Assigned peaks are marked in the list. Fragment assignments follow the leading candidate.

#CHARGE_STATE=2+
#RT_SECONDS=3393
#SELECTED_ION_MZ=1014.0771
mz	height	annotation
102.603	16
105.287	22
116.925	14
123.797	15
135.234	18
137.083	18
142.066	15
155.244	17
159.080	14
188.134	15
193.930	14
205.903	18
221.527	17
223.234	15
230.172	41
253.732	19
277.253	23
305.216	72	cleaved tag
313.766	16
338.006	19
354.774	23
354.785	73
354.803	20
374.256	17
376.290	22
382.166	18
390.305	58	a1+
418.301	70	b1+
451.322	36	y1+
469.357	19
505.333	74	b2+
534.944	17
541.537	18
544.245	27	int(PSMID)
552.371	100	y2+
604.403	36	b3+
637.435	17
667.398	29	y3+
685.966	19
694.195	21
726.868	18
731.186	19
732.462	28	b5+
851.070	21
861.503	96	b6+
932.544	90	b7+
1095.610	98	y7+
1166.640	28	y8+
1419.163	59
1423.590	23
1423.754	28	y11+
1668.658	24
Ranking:
* (tmtpro)-ISVGAEAPSMIDTK(tmtpro) - 0.99
Mods: a TMTpro tag on the N-terminus and a TMTpro tag on K14 | Chemical formula: C76[13C]14H153N17[15N]4O28S | Theoretical neutral mass: 2026.1266 Da | Bond coverage: 9 of 13 | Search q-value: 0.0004 | Taxon: Mus musculus

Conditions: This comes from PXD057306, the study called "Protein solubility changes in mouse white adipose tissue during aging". The sample was obtained from Mus musculus. The study examines how protein solubility (the insoluble proteome) changes in mouse white adipose tissue with aging. Soluble and insoluble tissue fractions were labeled with 18-plex TMT, pooled into one mix, and analyzed as a series of basic pH reverse phase fractions. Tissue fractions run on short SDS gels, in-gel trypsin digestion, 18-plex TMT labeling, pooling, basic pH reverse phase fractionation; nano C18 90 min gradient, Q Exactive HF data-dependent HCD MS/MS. Recorded for this sample: run type: fraction series; material: white adipose tissue; fraction: basic pH reverse phase fraction 34. For digestion, trypsin was used. The measurements used Q Exactive HF as the mass spectrometer and HCD for fragmentation.